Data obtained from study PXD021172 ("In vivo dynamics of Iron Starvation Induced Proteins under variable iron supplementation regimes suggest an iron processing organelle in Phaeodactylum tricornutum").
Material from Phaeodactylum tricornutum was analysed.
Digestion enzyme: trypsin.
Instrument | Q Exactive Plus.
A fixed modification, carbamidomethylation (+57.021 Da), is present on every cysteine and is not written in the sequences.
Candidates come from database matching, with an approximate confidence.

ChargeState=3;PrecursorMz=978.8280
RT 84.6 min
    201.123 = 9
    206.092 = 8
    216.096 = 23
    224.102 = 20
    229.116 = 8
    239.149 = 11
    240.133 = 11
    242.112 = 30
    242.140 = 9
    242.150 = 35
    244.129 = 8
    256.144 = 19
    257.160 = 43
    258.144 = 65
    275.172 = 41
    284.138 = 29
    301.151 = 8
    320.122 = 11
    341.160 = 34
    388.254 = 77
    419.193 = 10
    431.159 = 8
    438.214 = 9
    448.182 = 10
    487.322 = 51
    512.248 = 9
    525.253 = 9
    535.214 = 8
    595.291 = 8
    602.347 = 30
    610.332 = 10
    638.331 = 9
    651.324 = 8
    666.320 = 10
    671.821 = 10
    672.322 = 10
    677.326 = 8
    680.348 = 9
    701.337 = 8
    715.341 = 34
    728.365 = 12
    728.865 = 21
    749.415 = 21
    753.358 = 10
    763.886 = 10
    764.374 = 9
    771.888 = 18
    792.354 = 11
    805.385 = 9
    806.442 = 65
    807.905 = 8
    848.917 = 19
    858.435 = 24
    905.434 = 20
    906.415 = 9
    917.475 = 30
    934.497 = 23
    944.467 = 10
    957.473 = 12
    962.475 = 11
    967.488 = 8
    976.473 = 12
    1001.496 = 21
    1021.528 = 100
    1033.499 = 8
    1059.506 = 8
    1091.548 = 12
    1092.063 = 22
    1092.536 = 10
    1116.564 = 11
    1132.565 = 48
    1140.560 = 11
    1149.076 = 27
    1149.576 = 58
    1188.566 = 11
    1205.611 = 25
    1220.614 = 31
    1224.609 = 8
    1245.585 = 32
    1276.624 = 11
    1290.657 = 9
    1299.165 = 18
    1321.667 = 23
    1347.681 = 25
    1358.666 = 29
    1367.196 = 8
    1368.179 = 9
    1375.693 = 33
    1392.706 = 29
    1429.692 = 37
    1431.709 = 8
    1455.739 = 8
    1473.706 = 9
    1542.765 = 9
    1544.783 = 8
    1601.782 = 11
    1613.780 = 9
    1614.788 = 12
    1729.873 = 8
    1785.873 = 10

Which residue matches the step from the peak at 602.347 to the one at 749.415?
The step is 147.068; phenylalanine (F) has residue mass 147.068 and matches it.

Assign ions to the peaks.
ion	m/z
y2 +QK	275.172
y3 +L	388.254
y4 +V	487.322
y5 +D	602.347
y6 +F	749.415
y7 +G	806.442
y8 +Q	934.497
y9 +S	1021.528
y10 +Q	1149.576
y11 +A	1220.614
y12 +T	1321.667
y13 +A	1392.706
y19^2+	1091.548
y20^2+ +D	1149.076
y21^2+ +I	1205.611
y24^2+ +GPW	1375.693
b3 +SPG	242.112
b5 +PW	525.253
b6 +I	638.331
b7 +D	753.358
b12	1429.692
b12^2+	715.341
b13 +I	1542.765
b13^2+	771.888
b14 +A	1613.780
b16 +TA	1785.873
b17^2+ +Q	957.473
y2-H2O	257.160
y2-NH3	258.144
y8-NH3	917.475
y10-NH3	1132.565
y17-H2O^2+	944.467
y18-NH3^2+	1001.496
y20-NH3^2+	1140.560
y24-NH3^2+	1367.196
b3-H2O	224.102
b15-H2O^2+	848.917
a6	610.332
internal ID-CO	201.123
internal QS	216.096
internal ID	229.116
internal LQ	242.150
internal ATA	244.129
internal PW-CO	256.144
internal PW	284.138
internal TAQ	301.151
internal GFD	320.122
internal GPW	341.160
internal GFDV	419.193
internal PGPW	438.214
internal QGFD	448.182
internal PWID	512.248
internal PGPWID	666.320
b14 13C	1614.788

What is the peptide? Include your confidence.
SPGPWIDYLRDEIATAQSQGFDVLQK, 0.99

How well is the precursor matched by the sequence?
By calculation the m/z is 978.8259, which means an error of +2.1 ppm.

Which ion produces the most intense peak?
m/z 1021.528: y9, the last 9 residues (SQGFDVLQK), charge 1+.

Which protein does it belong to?
Protein LOW PSII ACCUMULATION 1, chloroplastic (PHATRDRAFT_46317, B7G0T5), residues 319 to 344.